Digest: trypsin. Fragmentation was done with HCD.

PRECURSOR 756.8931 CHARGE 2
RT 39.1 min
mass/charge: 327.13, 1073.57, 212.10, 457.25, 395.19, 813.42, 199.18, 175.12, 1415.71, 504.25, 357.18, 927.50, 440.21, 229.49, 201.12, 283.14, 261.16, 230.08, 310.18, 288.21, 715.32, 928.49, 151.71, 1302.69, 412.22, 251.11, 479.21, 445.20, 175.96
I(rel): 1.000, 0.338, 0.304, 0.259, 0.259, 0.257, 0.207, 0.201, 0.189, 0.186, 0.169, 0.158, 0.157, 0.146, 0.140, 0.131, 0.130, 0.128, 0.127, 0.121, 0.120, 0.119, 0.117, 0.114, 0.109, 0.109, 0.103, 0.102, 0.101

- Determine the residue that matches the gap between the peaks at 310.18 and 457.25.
  A gap of 147.07 fits phenylalanine (F), residue mass 147.07.

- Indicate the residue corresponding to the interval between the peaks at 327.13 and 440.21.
  Spacing 113.08 -> leucine or isoleucine (L/I), residue mass 113.08.

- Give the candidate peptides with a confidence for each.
  PNDIFINEIFYK [0.99]

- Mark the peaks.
  212.10 is b2, 230.08 is int(ND), 310.18 is y2, 327.13 is b3, 357.18 is int(INE), 440.21 is b4, 457.25 is y3, 504.25 is int(FINE), 813.42 is y6, 1073.57 is y8, 1415.71 is y11

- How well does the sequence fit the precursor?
  Taking 756.8903 as the calculated m/z, the error equals +3.7 ppm.

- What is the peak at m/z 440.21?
  At m/z 440.21 the ion is b4, which denotes the first 4 residues (PNDI), charge 1+.

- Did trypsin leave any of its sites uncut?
  Count: 0.

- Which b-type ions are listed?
  b2, b3 and b4.